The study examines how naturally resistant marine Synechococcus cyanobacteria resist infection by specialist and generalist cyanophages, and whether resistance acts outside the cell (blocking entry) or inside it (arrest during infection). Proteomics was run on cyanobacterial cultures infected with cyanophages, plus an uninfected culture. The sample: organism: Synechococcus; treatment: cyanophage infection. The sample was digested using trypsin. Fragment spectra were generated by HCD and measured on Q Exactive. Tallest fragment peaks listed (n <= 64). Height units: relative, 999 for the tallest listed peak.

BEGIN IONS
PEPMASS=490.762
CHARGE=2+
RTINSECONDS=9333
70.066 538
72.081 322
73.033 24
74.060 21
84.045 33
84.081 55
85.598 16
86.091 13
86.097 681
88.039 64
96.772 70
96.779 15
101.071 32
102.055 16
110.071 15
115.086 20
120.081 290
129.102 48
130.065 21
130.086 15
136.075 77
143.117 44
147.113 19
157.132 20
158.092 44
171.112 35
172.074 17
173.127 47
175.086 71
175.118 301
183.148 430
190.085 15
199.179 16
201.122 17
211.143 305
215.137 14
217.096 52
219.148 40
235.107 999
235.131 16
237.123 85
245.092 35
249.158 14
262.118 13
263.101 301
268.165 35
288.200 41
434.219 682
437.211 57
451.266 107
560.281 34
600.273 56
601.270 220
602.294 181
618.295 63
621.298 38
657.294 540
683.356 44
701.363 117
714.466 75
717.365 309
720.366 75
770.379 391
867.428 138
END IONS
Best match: LPLGYFDR
Conf.: confident, 99%
Mods: none
Elemental formula: C47H69N11O12
Intensity explained: 70%
Backbone bonds with an ion: 6 of 7
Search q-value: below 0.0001
Order taken from the database: F6-D7
Labelled peaks:
70.066 → imm. P
86.097 → imm. L/I
88.039 → imm. D
120.081 → imm. F
136.075 → imm. Y
143.117 → LG-CO internal
158.092 → y1-NH3+
171.112 → LG internal
175.118 → y1+
183.148 → a2+
211.143 → b2+
235.107 → FD-CO internal
263.101 → FD internal
268.165 → PLG internal
434.219 → y7++
437.211 → y3+
600.273 → y4+
657.294 → y5+
770.379 → y6+
867.428 → y7+